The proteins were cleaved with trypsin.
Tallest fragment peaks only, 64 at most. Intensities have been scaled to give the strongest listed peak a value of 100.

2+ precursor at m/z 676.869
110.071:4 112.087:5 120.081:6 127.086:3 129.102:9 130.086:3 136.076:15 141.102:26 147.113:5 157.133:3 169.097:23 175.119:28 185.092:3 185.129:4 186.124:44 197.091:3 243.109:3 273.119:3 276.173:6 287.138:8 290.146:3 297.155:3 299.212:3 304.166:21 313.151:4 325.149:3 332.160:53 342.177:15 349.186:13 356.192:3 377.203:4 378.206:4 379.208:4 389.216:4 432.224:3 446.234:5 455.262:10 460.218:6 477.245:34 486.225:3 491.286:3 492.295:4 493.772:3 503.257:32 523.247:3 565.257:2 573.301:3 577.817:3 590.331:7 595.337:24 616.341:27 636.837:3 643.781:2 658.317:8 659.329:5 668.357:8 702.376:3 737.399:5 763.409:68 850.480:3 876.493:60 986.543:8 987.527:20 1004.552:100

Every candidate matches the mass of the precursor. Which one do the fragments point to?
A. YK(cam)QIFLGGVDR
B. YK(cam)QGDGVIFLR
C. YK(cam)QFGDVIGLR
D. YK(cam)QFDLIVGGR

It's A: YK(cam)QIFLGGVDR. Matching b and y ions: 15 for A, 7 for B, 6 for C and 6 for D.

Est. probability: 0.90
Peak identities: 1004.552 is y_9; 763.409 is y_7; 876.493 is y_8; 332.160 is b_2-NH3; 477.245 is b_3; 503.257 is y_5; 175.119 is y_1; 616.341 is y_6; 595.337 is y_10++; 987.527 is y_9-NH3; 136.076 is Y immonium; 349.186 is b_2; 986.543 is y_9-H2O; 668.357 is prec-NH3++; 590.331 is b_4; 460.218 is b_3-NH3; 120.081 is F immonium; 737.399 is b_5; 446.234 is y_4; 112.087 is R-NH3 immonium; 389.216 is y_3; 850.480 is b_6; 573.301 is b_4-NH3; 273.119 is y_2-NH3; 290.146 is y_2; 486.225 is y_5-NH3; 493.772 is y_9-H2O++